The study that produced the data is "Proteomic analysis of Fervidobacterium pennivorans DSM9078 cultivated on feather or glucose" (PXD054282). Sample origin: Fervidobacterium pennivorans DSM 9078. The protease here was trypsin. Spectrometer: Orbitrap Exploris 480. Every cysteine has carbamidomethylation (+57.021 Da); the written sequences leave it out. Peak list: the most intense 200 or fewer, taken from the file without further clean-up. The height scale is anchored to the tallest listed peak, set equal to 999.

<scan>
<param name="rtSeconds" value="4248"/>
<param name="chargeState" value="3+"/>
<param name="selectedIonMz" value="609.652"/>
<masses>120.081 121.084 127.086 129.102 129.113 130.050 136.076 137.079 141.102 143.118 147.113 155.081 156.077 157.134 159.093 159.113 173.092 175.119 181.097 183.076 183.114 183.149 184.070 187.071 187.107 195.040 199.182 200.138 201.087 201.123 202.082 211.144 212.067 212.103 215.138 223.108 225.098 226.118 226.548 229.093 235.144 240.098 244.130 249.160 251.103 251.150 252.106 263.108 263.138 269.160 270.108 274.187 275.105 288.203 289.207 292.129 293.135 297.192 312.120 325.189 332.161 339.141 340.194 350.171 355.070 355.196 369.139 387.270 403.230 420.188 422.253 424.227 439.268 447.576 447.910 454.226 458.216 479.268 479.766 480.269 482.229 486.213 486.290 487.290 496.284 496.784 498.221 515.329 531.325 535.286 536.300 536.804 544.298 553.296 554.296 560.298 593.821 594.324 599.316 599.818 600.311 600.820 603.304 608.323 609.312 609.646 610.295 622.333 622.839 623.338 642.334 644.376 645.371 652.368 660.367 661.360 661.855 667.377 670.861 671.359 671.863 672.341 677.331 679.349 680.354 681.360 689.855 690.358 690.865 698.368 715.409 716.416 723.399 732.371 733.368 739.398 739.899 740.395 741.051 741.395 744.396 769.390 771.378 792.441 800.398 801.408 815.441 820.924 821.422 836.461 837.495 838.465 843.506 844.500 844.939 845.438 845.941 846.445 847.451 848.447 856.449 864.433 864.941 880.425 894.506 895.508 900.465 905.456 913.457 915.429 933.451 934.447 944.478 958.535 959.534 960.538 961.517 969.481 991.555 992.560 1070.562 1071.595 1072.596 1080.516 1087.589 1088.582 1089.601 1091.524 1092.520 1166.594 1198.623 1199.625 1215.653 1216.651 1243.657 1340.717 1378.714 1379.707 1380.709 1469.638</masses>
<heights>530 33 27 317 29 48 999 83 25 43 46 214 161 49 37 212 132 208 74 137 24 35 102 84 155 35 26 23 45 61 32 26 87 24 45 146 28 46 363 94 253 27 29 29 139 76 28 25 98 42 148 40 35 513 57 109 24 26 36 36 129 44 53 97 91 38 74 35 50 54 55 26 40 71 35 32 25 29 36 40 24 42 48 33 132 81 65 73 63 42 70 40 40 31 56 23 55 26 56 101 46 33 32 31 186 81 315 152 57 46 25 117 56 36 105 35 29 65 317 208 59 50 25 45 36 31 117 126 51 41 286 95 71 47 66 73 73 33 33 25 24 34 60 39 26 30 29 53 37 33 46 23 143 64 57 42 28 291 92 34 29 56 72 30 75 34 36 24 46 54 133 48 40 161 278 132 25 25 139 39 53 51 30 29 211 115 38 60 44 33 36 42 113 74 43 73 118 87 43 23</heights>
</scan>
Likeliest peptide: VSYVYQQLWEKDLR
ID confidence: 0.99
PTMs: none; Molecular formula: C85H127N21O24; Intensity explained: 33%; Bond coverage: 13 of 13; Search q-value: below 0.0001; Order taken from the database: none
Identified fragments:
imm. Y 136.076
y2 288.203
y6 846.445
y7 959.534
a2 159.113
y8 1087.589
y1 175.119
b2 187.107
y7 iso1 960.538
b3-H2O 332.161
y10++ iso1 690.358
y10 1378.714
y10++ 689.855
y9 1215.653
y5 660.367
y9-NH3++ 599.818
b3 350.171
y6 iso1 847.451
y10 iso1 1379.707
imm. Y iso1 137.079
y9 iso1 1216.651
y11++ 739.398
y11++ iso1 739.899
y13++ iso1 864.941
y4 531.325
y2 iso1 289.207
y13++ 864.433
y9-H2O++ 599.316
int YQQ 420.188
y12++ 820.924
y8-NH3 1070.562
y10++ iso2 690.865
y3 403.230
y10 iso2 1380.709
y9-NH3 iso1 1199.625
y7++ 480.269
y8++ 544.298
imm. W 159.093
y12++ iso1 821.422
y9-NH3 1198.623
y6 iso2 848.447
y11++ iso2 740.395
imm. R 129.113